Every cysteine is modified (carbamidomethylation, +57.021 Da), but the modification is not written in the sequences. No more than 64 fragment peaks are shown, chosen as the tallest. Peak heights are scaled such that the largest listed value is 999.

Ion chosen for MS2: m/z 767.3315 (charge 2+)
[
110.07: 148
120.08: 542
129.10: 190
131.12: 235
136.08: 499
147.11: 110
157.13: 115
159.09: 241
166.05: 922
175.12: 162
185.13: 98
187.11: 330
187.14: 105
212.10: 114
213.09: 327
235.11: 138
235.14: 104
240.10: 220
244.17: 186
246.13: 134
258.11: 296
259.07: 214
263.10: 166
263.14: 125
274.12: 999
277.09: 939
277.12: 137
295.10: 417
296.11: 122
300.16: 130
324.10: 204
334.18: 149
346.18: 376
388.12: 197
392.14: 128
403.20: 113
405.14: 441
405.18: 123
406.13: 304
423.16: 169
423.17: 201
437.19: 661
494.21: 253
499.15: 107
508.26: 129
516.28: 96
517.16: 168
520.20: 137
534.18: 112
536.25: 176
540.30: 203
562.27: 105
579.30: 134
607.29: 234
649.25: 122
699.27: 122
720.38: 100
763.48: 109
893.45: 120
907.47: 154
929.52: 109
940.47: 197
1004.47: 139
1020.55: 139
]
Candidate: LCYVALDFEQEM[+15.9949] (confidence 0.99)
Modifications: oxidation on M12 | Monoisotopic mass: 1532.6527 Da | Precursor error: -2.8 ppm | Cleavages seen: 9 of 11 | Observed mass: 1532.648 Da | Residues the ladder does not order: L1-C2, F8-E9
Explained peaks:
| m/z | ion |
|---|---|
| 120.08 | immonium F |
| 136.08 | immonium Y |
| 157.13 | internal AL-CO |
| 166.05 | y1 |
| 185.13 | internal AL |
| 235.11 | internal DF-CO |
| 235.14 | internal YV-CO |
| 240.10 | internal EQ-H2O |
| 246.13 | a2 |
| 258.11 | internal EQ |
| 263.10 | internal DF |
| 263.14 | internal YV |
| 274.12 | b2 |
| 277.09 | y2-H2O |
| 277.12 | internal FE |
| 295.10 | y2 |
| 296.11 | internal CY-CO |
| 300.16 | internal ALD |
| 324.10 | internal CY |
| 334.18 | internal YVA |
| 392.14 | internal DFE |
| 405.14 | y3-H2O |
| 405.18 | internal FEQ |
| 406.13 | y3-NH3 |
| 423.16 | y3 |
| 423.17 | internal CYV |
| 437.19 | b3 |
| 494.21 | internal CYVA |
| 508.26 | a4 |
| 520.20 | internal DFEQ |
| 536.25 | b4 |
| 579.30 | a5 |
| 607.29 | b5 |
| 699.27 | y5 |
| 720.38 | b6 |

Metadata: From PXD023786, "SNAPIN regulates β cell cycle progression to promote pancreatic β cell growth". Sample: Mus musculus. Sample details: strain: Min6; material: pancreatic beta cell line cells; treatment: anti-Flag pull-down; extract: Flag immunoprecipitation eluate. The digesting enzyme was trypsin. Run on Orbitrap Fusion Lumos, fragmented with HCD.